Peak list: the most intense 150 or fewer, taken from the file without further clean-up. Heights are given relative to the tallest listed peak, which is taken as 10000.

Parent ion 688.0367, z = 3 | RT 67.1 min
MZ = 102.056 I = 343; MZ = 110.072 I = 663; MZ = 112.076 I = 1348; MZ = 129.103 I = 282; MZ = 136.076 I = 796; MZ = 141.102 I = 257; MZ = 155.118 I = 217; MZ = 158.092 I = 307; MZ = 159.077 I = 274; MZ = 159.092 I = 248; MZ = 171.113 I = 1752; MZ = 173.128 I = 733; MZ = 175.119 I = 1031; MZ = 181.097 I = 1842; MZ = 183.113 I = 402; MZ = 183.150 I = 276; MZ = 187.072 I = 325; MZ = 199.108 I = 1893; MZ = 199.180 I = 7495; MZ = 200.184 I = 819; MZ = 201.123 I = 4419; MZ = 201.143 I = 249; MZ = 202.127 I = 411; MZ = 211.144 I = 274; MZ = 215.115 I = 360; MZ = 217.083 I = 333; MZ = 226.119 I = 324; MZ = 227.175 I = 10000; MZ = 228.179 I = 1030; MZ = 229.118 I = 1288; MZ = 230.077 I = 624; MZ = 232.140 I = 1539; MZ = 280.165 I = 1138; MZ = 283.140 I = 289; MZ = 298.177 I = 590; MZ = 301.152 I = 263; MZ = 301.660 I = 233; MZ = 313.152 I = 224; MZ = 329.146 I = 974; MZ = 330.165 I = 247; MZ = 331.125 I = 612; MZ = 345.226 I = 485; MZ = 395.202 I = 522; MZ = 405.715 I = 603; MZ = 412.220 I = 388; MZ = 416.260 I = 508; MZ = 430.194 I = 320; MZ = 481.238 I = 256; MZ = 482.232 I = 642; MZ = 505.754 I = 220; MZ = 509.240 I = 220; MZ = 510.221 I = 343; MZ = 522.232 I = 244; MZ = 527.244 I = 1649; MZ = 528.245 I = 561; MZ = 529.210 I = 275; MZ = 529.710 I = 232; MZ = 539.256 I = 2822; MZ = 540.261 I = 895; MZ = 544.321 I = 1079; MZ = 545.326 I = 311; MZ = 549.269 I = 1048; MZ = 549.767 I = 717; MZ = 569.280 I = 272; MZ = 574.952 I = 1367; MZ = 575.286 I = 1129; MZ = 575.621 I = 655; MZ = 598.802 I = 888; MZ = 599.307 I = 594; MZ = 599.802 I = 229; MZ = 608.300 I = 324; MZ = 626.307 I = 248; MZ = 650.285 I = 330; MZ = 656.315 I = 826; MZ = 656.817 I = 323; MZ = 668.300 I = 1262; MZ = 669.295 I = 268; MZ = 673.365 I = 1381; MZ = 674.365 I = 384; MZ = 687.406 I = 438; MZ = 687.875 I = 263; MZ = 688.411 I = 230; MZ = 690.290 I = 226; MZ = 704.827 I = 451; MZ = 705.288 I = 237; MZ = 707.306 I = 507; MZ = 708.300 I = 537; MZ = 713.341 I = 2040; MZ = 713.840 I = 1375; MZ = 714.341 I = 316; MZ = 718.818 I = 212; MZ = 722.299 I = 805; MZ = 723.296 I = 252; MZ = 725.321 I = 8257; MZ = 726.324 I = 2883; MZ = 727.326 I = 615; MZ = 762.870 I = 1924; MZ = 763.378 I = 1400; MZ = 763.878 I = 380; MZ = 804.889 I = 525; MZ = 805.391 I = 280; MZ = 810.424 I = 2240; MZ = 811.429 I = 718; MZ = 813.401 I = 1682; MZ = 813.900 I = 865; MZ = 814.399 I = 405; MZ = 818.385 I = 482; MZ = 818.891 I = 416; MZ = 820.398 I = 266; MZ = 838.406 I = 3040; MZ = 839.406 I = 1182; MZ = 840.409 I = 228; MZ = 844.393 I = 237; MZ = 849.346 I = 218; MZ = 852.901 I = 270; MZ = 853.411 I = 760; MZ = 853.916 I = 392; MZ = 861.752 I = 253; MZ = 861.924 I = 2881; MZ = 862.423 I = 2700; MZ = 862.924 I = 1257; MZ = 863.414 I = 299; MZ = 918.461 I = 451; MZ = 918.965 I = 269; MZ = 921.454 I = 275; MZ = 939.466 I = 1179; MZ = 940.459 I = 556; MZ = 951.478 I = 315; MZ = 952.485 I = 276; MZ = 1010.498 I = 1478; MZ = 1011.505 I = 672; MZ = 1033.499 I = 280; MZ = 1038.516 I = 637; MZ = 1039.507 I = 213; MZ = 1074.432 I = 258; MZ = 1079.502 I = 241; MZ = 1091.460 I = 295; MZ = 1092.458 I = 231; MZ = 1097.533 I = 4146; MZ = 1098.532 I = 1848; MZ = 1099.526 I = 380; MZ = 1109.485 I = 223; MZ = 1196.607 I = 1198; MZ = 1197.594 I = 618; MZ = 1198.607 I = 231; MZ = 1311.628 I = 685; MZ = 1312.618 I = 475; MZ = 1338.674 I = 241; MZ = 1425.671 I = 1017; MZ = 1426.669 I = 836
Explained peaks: 102.056 is imm E; 110.072 is imm H; 158.092 is y1-NH3; 159.077 is internal-SA; 171.113 is internal-LG; 173.128 is internal-TV-CO; 175.119 is y1; 181.097 is internal-PT-H2O; 183.113 is internal-TV-H2O; 183.150 is internal-IP-CO; 199.108 is internal-PT; 199.180 is a2; 200.184 is a2 isotope; 201.123 is internal-TV; 202.127 is internal-TV isotope; 211.144 is internal-IP; 215.115 is y2-NH3; 227.175 is b2; 228.179 is b2 isotope; 230.077 is internal-ND; 232.140 is y2; 280.165 is internal-PTV-H2O; 298.177 is internal-PTV; 329.146 is internal-VND; 345.226 is y3; 405.715 is y7(2+); 412.220 is internal-PTVN; 416.260 is y4; 430.194 is internal-TVND; 505.754 is y9(2+); 527.244 is internal-PTVND; 528.245 is internal-PTVND isotope; 544.321 is y5; 545.326 is y5 isotope; 549.269 is y10(2+); 549.767 is y10(2+) isotope; 574.952 is y16(3+); 575.286 is y16(3+) isotope; 575.621 is y16(3+) 2nd isotope; 598.802 is y11(2+); 599.307 is y11(2+) isotope; 656.315 is y12(2+); 656.817 is y12(2+) isotope; 673.365 is y6; 674.365 is y6 isotope; 704.827 is y13-NH3(2+); 713.341 is y13(2+); 713.840 is y13(2+) isotope; 714.341 is y13(2+) 2nd isotope; 762.870 is y14(2+); 763.378 is y14(2+) isotope; 763.878 is y14(2+) 2nd isotope; 804.889 is y15-NH3(2+); 805.391 is y15-NH3(2+) isotope; 810.424 is y7; 811.429 is y7 isotope; 813.401 is y15(2+); 813.900 is y15(2+) isotope; 814.399 is y15(2+) 2nd isotope; 853.411 is y16-NH3(2+); 853.916 is y16-NH3(2+) isotope; 861.924 is y16(2+); 862.423 is y16(2+) isotope; 862.924 is y16(2+) 2nd isotope; 918.461 is y17(2+); 918.965 is y17(2+) isotope; 921.454 is y8-H2O; 939.466 is y8; 1010.498 is y9; 1011.505 is y9 isotope; 1097.533 is y10; 1098.532 is y10 isotope; 1099.526 is y10 2nd isotope; 1196.607 is y11; 1311.628 is y12; 1425.671 is y13; 1426.669 is y13 isotope
Hits:
1) ILIPTVNDVSAEHEQALGR - secure
Elemental formula: C89H148N26O30 | Calculated monoisotopic mass: 2061.0855 Da | Error: +1.4 ppm | Share of listed intensity explained: 67% | Precursor neutral mass: 2061.088 Da | Peptide ends: one end was not made by the enzyme

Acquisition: The protein sample was treated with trypsin for digestion. The spectra come from Q Exactive HF, and fragmentation was by HCD.